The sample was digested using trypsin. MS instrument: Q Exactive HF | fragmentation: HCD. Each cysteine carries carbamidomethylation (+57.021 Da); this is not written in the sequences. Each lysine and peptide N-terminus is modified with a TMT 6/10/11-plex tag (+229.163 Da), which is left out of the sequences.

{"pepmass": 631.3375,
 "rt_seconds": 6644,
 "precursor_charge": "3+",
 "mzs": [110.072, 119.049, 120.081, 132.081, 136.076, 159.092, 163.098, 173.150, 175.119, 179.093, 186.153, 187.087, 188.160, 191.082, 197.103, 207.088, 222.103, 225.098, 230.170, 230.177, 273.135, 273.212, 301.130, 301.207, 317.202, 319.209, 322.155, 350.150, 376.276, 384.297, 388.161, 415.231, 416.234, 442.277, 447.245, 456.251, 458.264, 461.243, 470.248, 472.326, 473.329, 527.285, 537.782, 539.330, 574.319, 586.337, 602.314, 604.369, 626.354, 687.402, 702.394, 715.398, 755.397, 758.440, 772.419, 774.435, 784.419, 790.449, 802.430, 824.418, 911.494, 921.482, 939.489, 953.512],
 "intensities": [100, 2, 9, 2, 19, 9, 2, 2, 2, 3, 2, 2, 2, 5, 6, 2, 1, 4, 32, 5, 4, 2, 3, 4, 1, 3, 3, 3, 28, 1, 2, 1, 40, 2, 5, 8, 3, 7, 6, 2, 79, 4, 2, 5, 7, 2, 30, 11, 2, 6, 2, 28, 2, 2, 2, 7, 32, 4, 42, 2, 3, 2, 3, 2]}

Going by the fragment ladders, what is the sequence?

The 3+ precursor at m/z 631.3375 corresponds to a neutral mass of 1890.991 Da.

From a start of water plus a proton (19.018), the y ions read from the C-terminal end:
y1 376.276: +357.258 = K(+229.16)
y2 473.329: +97.053 = P
y3 604.369: +131.040 = M
y4 790.449: +186.080 = W
y5 953.512: +163.063 = Y
From the final y ion to the whole peptide (MH+): 938.49 = a stretch of undetermined residues

b series, N-terminal residue first, counted from a proton (1.007):
b1 301.207: +300.200 = A with the terminal +229.16
b2 416.234: +115.027 = D
b3 602.314: +186.080 = W
b4 715.398: +113.084 = L/I
b5 802.430: +87.032 = S
b6 939.489: +137.059 = H

Peptide: ADWLSHYWMPK | calculated mass: 1890.986 Da. Telling L from I takes more than these masses.

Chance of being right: 0.99
What each peak is:
110.072: immonium H
136.076: immonium Y
159.092: immonium W
197.103: int(SH-CO)
207.088: int(SH-H2O)
225.098: int(SH)
230.170: cleaved tag
273.135: int(HY-CO)
273.212: a1
301.130: int(HY)
301.207: b1
322.155: int(YW-CO)
350.150: int(YW)
376.276: y1
388.161: int(SHY)
416.234: b2
461.243: b6-H2O²⁺
470.248: b6²⁺
473.329: y2
574.319: a3
602.314: b3
604.369: y3
687.402: a4
715.398: b4
774.435: a5
784.419: b5-H2O
790.449: y4
802.430: b5
911.494: a6
921.482: b6-H2O
939.489: b6
953.512: y5